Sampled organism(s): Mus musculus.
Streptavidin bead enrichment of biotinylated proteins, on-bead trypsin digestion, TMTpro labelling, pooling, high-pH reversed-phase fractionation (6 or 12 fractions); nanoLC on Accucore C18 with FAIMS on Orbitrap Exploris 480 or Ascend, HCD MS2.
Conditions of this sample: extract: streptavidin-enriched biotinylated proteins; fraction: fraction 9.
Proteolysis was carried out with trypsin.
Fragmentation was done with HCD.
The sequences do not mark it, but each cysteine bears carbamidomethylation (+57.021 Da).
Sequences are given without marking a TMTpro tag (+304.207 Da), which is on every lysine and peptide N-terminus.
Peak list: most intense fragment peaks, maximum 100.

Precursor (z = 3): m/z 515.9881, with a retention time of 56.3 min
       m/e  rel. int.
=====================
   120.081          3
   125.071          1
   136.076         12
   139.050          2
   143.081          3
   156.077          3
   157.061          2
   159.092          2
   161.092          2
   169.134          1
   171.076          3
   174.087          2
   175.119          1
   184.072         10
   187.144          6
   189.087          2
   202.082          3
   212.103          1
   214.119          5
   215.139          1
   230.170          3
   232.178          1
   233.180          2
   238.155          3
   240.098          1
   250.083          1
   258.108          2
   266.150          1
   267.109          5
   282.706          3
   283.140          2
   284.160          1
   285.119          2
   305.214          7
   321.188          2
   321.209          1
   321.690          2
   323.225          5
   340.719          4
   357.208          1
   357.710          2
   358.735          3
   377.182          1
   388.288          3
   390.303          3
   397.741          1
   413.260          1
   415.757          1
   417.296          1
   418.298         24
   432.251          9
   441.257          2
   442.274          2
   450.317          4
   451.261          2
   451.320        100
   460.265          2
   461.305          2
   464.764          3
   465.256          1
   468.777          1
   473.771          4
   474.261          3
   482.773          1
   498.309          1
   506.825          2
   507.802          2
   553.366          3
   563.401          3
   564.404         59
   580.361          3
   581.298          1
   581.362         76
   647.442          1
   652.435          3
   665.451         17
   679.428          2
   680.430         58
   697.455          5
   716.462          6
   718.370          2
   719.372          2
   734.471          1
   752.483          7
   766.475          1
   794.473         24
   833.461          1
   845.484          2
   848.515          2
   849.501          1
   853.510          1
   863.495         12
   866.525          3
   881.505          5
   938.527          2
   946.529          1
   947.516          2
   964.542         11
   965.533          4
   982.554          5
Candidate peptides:
  LYVNSTLK (prob. 0.99)
PTMs: only the fixed ones; Formula: C59[13C]14H122N12[15N]4O19; Mass error: +0.1 ppm; Share of listed intensity explained: 77%; Bonds covered: 7 of 7; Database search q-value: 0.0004; Termini: one end was not made by the enzyme
Fragment annotation:
Y immonium: 136.076
internal-ST-CO: 161.092
internal-ST-H2O: 171.076
internal-NS-CO: 174.087
internal-NS-H2O: 184.072
internal-TL-CO: 187.144
internal-ST: 189.087
internal-NS: 202.082
internal-VN: 214.119
internal-TL: 215.139
y2++: 282.706
whole tag: 305.214
internal-YVN: 377.182
a1: 390.303
b1: 418.298
y1: 451.320
a2: 553.366
y2: 564.404
b2: 581.362
y3-H2O: 647.442
a3: 652.435
y3: 665.451
b3: 680.430
y4-H2O: 734.471
y4: 752.483
a4: 766.475
b4: 794.473
y5-H2O: 848.515
y5-NH3: 849.501
a5: 853.510
b5-H2O: 863.495
y5: 866.525
b5: 881.505
b6-H2O: 964.542
b6-NH3: 965.533
b6: 982.554